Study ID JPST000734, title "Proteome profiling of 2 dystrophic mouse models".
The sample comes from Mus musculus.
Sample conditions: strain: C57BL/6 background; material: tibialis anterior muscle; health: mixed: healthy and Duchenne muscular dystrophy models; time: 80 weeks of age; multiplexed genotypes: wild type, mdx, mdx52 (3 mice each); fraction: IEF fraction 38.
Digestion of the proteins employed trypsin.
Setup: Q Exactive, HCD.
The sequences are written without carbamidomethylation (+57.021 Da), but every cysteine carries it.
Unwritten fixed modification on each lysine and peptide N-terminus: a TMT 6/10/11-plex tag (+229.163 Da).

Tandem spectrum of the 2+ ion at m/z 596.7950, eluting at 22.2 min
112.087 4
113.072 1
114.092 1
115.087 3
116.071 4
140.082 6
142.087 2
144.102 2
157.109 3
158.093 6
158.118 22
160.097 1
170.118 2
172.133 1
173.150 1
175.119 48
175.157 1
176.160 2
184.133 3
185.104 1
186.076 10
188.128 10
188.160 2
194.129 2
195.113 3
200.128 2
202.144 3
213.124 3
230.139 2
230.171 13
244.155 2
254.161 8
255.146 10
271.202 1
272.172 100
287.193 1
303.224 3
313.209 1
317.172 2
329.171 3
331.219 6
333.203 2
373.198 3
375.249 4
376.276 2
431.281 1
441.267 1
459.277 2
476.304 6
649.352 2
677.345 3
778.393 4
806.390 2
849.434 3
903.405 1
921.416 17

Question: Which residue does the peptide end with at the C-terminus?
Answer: It is arginine (R).

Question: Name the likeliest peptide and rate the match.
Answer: TQW(+31.99)EDPR, probability 90%

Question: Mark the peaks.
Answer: 112.087 -> immonium R-NH3, 157.109 -> y1-H2O, 158.093 -> y1-NH3, 175.119 -> y1, 230.171 -> cleaved tag, 254.161 -> y2-H2O, 255.146 -> y2-NH3, 272.172 -> y2, 303.224 -> a1, 331.219 -> b1, 431.281 -> a2, 441.267 -> b2-H2O, 459.277 -> b2, 649.352 -> a3, 677.345 -> b3, 778.393 -> a4, 806.390 -> b4, 903.405 -> b5-H2O, 921.416 -> b5

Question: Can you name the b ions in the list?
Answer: b1, b2, b3, b4 and b5.

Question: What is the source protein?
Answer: E3 ubiquitin-protein ligase Itchy (Itch, Q8C863), residues 425 to 431; it is shared, with other genes numbering 4.

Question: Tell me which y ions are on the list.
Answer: y1 and y2.